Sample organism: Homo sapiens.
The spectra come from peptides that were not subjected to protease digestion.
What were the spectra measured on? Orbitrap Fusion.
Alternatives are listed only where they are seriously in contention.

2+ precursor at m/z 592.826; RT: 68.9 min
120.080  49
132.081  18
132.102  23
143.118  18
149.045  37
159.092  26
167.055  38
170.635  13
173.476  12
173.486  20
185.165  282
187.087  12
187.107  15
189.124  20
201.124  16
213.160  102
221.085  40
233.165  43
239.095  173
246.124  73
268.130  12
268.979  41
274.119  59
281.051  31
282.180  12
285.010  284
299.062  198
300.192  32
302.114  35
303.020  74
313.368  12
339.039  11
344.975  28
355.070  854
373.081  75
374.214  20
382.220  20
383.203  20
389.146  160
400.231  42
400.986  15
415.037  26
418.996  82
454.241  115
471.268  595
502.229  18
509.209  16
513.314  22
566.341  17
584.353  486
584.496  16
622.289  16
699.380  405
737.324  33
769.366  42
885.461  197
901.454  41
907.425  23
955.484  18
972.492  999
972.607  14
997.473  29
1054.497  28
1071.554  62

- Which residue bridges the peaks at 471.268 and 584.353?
  The gap comes to 113.085. The residue that fits is leucine or isoleucine (L/I), residue mass 113.084.

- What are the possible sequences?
  LVSWDIPGARA, high

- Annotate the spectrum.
  159.092 imm(W); 185.165 a2; 187.107 internal VS; 213.160 b2; 246.124 internal SW-CO; 274.119 internal SW; 282.180 b3-H2O; 300.192 b3; 302.114 internal WD; 374.214 y4; 382.220 internal PGAR; 389.146 internal SWD; 454.241 y5-NH3; 471.268 y5; 502.229 internal SWDI; 584.353 y6; 699.380 y7; 885.461 y8; 972.492 y9; 1071.554 y10